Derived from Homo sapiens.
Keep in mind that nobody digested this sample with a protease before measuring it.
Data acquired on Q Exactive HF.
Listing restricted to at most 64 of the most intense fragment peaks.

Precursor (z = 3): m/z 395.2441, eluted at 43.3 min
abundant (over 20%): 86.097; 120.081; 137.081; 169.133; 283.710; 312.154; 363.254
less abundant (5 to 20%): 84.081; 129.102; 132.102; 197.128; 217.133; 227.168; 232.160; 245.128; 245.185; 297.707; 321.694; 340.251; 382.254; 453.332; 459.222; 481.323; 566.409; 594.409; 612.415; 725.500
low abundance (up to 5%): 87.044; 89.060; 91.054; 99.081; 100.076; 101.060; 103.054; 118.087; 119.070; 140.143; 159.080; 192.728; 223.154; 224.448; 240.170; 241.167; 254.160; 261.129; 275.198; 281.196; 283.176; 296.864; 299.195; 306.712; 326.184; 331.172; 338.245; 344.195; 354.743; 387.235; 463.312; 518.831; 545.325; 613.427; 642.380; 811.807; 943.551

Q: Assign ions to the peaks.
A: y1 132.102, y2 245.185, y6 725.500, y6++ 363.254, y9++ 518.831, b2 245.128, b3 344.195, b4 459.222, y6-NH3++ 354.743, b3-H2O 326.184, a2 217.133, internal PV-CO 169.133, internal PV 197.128, internal PR 254.160, internal PVD 312.154, internal PRK 382.254, internal PRKV 481.323, internal PRKVL 594.409, immonium K-NH3 84.081, immonium L/I 86.097, immonium F 120.081

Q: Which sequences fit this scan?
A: FPVDPRKVLI (prob. 98%)

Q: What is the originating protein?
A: BTB/POZ domain-containing protein KCTD3 (KCTD3, Q9Y597), residues 180 to 189.